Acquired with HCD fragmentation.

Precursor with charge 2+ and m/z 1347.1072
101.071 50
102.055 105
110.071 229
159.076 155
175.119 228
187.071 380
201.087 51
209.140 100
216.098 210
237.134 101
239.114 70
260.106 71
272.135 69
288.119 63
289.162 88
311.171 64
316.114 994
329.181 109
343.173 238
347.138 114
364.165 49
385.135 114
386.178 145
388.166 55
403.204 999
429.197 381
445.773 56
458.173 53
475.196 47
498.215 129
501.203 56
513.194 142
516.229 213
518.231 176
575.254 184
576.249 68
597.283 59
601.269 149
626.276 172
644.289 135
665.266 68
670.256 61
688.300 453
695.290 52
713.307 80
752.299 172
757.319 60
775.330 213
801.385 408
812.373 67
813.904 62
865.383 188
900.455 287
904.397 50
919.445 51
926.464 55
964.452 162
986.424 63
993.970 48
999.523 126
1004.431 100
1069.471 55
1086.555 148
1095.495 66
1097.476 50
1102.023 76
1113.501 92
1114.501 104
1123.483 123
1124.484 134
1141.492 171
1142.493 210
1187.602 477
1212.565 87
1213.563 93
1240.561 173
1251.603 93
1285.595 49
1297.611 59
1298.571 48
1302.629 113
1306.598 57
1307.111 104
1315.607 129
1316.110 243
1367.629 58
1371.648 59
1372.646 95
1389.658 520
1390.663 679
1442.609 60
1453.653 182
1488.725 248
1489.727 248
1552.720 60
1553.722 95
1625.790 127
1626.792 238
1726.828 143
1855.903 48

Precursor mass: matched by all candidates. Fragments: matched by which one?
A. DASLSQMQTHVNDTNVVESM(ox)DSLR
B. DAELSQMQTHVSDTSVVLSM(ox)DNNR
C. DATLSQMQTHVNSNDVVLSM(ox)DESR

Option: B; peptide: DAELSQMQTHVSDTSVVLSM(ox)DNNR.

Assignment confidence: 99%
Assignments:
  101.071 imm. Q
  102.055 imm. E
  110.071 imm. H
  159.076 a2
  175.119 y1
  187.071 b2
  201.087 internal AE
  209.140 internal HV-CO
  216.098 internal SQ
  237.134 internal HV
  239.114 internal TH
  260.106 internal QM
  272.135 y2-NH3
  288.119 a3
  289.162 y2
  311.171 internal LSQ-H2O
  316.114 b3
  329.181 internal LSQ
  347.138 internal SQM
  386.178 y3-NH3
  388.166 internal QMQ
  403.204 y3
  429.197 b4
  475.196 internal SQMQ
  498.215 b5-H2O
  501.203 y4-NH3
  516.229 b5
  518.231 y4
  601.269 y5-CH4SO
  626.276 b6-H2O
  644.289 b6
  665.266 y5
  688.300 y6-CH4SO
  713.307 b13-NH3(2+)
  752.299 y6
  757.319 b7-H2O
  775.330 b7
  801.385 y7-CH4SO
  865.383 y7
  900.455 y8-CH4SO
  964.452 y8
  986.424 b9-H2O
  999.523 y9-CH4SO
  1004.431 b9
  1086.555 y10-CH4SO
  1113.501 a10
  1114.501 a10 M+1
  1123.483 b10-H2O
  1124.484 b10-H2O M+1
  1141.492 b10
  1142.493 b10 M+1
  1187.602 y11-CH4SO
  1212.565 a11
  1213.563 a11 M+1
  1240.561 b11
  1251.603 y11
  1302.629 y12-CH4SO
  1389.658 y13-CH4SO
  1390.663 y13-CH4SO M+1
  1442.609 b13
  1453.653 y13
  1488.725 y14-CH4SO
  1489.727 y14-CH4SO M+1
  1552.720 y14
  1553.722 y14 M+1
  1625.790 y15-CH4SO
  1626.792 y15-CH4SO M+1
  1726.828 y16-CH4SO